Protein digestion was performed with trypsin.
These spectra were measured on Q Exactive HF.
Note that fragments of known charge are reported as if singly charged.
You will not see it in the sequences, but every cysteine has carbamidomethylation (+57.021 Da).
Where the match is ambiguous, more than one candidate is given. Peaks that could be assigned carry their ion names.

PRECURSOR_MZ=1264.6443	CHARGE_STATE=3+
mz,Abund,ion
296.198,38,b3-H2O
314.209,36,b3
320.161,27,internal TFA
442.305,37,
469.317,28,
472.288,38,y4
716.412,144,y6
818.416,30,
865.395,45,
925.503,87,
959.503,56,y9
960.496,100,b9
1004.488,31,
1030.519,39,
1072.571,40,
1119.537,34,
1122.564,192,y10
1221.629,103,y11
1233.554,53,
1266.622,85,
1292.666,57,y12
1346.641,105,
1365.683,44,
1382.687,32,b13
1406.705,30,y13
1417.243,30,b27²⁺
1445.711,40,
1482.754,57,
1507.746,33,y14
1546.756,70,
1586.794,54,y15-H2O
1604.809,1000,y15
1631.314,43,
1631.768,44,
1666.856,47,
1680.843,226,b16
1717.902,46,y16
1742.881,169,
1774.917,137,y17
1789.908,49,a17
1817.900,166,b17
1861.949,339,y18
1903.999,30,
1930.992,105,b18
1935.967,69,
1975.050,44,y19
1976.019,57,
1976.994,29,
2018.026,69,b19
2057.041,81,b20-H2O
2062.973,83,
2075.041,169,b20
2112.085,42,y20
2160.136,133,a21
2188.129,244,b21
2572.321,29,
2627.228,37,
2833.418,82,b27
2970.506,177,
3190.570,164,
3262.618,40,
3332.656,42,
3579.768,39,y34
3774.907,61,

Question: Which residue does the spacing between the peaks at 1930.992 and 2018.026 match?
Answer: With a residue mass of 87.032, serine (S) matches the gap of 87.034.

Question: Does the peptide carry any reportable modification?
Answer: No, there is none to report.

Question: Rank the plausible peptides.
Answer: IVTFAAGYHGTTYVAQHLSGLPTNAVYGGEPFPVTR
Match confidence: secure

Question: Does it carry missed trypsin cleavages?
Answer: Missed cleavages: none.

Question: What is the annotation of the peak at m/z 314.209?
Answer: The signal at m/z 314.209 is annotated b3: the first 3 residues (IVT), charge 1+.

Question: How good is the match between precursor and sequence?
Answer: Against the calculated m/z of 1264.6442, the error is +0.1 ppm.